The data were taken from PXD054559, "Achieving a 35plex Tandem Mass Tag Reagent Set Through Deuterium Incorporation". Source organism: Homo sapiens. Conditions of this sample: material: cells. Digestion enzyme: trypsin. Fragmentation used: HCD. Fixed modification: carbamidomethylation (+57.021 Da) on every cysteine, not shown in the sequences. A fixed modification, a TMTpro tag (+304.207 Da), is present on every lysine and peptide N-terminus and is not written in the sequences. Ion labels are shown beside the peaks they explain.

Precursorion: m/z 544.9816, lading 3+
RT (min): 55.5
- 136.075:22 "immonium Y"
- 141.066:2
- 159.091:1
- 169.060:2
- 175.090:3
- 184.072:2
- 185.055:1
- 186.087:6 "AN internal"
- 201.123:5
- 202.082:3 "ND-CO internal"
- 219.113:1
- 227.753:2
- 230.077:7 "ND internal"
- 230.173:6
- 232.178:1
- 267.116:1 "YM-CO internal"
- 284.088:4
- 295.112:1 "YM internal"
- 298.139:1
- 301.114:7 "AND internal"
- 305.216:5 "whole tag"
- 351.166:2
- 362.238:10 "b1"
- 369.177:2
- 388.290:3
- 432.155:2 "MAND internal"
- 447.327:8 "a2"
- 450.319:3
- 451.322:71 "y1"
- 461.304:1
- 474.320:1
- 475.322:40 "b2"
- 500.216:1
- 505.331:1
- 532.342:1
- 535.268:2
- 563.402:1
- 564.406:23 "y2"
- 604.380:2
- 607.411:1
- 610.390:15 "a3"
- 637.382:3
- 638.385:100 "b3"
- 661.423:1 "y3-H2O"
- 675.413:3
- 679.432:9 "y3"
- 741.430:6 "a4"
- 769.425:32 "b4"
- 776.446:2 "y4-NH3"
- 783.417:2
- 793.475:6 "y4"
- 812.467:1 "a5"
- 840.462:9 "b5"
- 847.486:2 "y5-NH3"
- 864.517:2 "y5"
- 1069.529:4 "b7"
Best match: GLYMANDLK, probability 99%
Molecular formula: C61[13C]14H123N13[15N]4O20S
Theoretical neutral mass: 1631.9202 Da
Precursor error: +1.7 ppm
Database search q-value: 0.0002
Protein: Glutathione S-transferase kappa 1 (GSTK1, Q9Y2Q3)
Residues: 63-71